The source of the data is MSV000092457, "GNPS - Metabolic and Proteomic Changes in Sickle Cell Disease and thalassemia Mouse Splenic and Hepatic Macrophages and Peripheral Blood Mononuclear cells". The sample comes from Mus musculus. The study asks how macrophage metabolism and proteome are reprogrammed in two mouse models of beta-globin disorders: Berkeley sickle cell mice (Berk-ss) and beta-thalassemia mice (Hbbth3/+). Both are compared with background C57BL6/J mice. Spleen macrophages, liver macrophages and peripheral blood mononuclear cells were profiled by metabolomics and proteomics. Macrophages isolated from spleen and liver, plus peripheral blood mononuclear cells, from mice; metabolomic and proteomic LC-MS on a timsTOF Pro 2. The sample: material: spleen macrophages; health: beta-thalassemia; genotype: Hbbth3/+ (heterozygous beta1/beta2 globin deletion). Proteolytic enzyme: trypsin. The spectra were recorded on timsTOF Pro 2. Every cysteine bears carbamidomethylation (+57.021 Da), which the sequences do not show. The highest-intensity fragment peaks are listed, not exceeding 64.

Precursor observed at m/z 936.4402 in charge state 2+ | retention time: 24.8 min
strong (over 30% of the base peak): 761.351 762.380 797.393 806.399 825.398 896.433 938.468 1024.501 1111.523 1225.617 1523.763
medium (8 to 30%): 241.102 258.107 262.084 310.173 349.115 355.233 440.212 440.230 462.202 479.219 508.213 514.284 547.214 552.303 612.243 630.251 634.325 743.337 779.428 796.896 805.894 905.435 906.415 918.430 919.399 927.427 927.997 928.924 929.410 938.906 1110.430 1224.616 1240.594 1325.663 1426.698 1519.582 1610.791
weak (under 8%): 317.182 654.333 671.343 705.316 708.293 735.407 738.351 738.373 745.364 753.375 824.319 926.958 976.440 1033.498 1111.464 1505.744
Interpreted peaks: 310.173 = y2 | 552.303 = y4 | 738.373 = y6 | 825.398 = y7 | 896.433 = y8 | 1024.501 = y9 | 1111.523 = y10 | 1224.616 = y11 | 1325.663 = y12 | 1426.698 = y13 | 1523.763 = y14 | 762.380 = y14++ | 1610.791 = y15 | 805.894 = y15++ | 262.084 = b2 | 349.115 = b3 | 547.214 = b5 | 761.351 = b7 | 976.440 = b9 | 440.212 = y8-NH3++ | 654.333 = y12-H2O++ | 1505.744 = y14-H2O | 753.375 = y14-H2O++ | 796.896 = y15-H2O++ | 797.393 = y15-NH3++ | 630.251 = b6-H2O | 743.337 = b7-H2O | 927.427 = precursor-H2O++ | 806.399 = y15++ 13C
Peptide matches: {"TCSPTTLSQASADLEYK": 0.99}
Modifications: only the fixed ones; Calculated monoisotopic mass: 1870.8619 Da; Error: +2.1 ppm; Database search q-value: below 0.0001; Observed mass: 1870.866 Da; Order not shown by the fragments: T1-C2, A12-D13, L14-E15, Y16-K17